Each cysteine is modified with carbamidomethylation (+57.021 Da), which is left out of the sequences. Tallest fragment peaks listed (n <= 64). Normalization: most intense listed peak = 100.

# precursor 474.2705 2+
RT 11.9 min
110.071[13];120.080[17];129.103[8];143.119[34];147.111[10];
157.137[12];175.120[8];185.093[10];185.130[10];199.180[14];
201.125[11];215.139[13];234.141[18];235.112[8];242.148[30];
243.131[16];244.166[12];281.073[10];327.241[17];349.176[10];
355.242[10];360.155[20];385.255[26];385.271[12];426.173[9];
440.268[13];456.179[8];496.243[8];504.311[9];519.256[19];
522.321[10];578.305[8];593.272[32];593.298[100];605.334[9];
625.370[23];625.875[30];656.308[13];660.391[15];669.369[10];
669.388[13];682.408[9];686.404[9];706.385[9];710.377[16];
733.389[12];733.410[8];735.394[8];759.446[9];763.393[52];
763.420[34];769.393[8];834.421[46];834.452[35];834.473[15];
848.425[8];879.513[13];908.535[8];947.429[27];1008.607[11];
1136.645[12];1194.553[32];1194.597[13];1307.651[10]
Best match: IAGLPFDSK, probability 90%
Mods: none | Error: +14.8 ppm | Explained intensity: 31% | Bond coverage: 8 of 8 | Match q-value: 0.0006 | Residues whose order the peaks leave open: none
Ion assignments: 147.111 (y1), 234.141 (y2), 349.176 (y3), 496.243 (y4), 593.298 (y5), 706.385 (y6), 763.393 (y7), 834.421 (y8), 185.130 (b2), 242.148 (b3), 129.103 (y1-H2O), 360.155 (int(PFD)), 120.080 (Imm-F)

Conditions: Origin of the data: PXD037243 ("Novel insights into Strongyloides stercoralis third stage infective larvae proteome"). Taxon: Strongyloides stercoralis. Experimental condition: material: infective third-stage larvae (iL3); time: 3 days agar plate culture; extract: RapiGest SF in TEAB lysate, tryptic digest. Protease for the digest: trypsin. For these measurements the instrument was TripleTOF 5600.